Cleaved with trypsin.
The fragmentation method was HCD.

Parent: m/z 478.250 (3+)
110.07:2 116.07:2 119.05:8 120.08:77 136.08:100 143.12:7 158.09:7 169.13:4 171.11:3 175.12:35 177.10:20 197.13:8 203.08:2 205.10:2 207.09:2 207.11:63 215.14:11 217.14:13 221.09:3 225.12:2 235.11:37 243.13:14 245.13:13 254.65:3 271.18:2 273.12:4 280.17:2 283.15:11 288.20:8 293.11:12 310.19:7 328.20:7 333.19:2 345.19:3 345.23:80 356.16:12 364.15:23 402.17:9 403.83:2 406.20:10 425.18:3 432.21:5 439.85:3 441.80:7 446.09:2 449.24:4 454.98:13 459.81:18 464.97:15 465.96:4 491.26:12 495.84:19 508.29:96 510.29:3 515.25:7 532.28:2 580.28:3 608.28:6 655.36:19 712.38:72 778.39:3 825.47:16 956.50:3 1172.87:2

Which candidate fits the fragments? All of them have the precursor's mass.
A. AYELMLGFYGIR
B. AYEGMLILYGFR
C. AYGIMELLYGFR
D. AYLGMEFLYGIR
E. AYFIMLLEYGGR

A
Matched b and y ions by option: 13 for A, 5 for B, 5 for C, 7 for D and 2 for E.

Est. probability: 99%
What each peak is:
- Imm-F, 120.08
- Imm-Y, 136.08
- internal LG-CO, 143.12
- y1-NH3, 158.09
- internal LG, 171.11
- y1, 175.12
- internal GF-CO, 177.10
- internal GF, 205.10
- a2, 207.11
- internal EL-CO, 215.14
- internal LM-CO, 217.14
- internal YG, 221.09
- internal EL-H2O, 225.12
- b2, 235.11
- internal EL, 243.13
- internal LM, 245.13
- y4^2, 254.65
- y2-NH3, 271.18
- y2, 288.20
- internal YE, 293.11
- y3-NH3, 328.20
- y3, 345.23
- b3, 364.15
- internal YEL, 406.20
- internal GFYG, 425.18
- y4-NH3, 491.26
- y4, 508.29
- a5, 580.28
- b5, 608.28
- y5, 655.36
- y6, 712.38
- b7, 778.39
- y7, 825.47
- y8, 956.50